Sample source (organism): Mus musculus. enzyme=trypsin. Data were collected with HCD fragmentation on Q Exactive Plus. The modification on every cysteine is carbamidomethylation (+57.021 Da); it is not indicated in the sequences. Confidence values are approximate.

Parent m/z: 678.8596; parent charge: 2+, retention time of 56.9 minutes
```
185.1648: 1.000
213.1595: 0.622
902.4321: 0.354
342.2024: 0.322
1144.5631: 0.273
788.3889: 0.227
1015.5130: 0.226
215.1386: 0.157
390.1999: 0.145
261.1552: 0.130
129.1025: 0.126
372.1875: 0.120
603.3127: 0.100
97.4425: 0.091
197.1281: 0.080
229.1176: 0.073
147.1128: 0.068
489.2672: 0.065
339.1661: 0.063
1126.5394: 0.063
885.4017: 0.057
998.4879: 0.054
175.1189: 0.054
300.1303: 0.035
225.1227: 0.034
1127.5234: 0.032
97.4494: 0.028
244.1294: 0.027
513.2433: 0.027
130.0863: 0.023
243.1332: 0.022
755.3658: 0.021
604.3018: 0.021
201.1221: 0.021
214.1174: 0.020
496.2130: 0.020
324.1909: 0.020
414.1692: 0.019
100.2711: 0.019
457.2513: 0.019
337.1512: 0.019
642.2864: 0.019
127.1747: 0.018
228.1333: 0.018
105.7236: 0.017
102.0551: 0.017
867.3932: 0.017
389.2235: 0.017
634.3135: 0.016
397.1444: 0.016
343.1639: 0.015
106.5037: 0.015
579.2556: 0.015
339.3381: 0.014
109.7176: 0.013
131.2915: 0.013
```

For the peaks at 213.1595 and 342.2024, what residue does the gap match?
The residue mass of glutamate (E) is 129.0426, which matches the gap of 129.0429.

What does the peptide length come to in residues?
12 residues in total.

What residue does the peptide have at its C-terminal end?
Lysine (K).

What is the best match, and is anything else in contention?
LVEINGQNVENK
ID confidence: 99%

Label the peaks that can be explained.
| m/z | ion |
|---|---|
| 147.1128 | y1 |
| 261.1552 | y2 |
| 390.1999 | y3 |
| 489.2672 | y4 |
| 603.3127 | y5 |
| 788.3889 | y7 |
| 902.4321 | y8 |
| 1015.5130 | y9 |
| 1144.5631 | y10 |
| 213.1595 | b2 |
| 342.2024 | b3 |
| 129.1025 | y1-H2O |
| 130.0863 | y1-NH3 |
| 244.1294 | y2-NH3 |
| 372.1875 | y3-H2O |
| 885.4017 | y8-NH3 |
| 998.4879 | y9-NH3 |
| 1126.5394 | y10-H2O |
| 1127.5234 | y10-NH3 |
| 324.1909 | b3-H2O |
| 185.1648 | a2 |
| 201.1221 | int VE-CO |
| 214.1174 | int NV |
| 215.1386 | int EI-CO |
| 225.1227 | int EI-H2O |
| 228.1333 | int IN |
| 229.1176 | int VE |
| 243.1332 | int EI |
| 300.1303 | int NGQ |
| 343.1639 | int NVE |
| 102.0551 | imm. E |

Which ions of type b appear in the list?
b2 and b3.

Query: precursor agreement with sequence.
Error in ppm: +0.1 (calculated m/z 678.8595).

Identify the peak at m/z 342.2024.
The ion b3 gives the peak at m/z 342.2024; it corresponds to the first 3 residues (LVE), charge 1+.

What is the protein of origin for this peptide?
Unconventional myosin-XVIIIa (Myo18a, Q9JMH9), residues 276 to 287.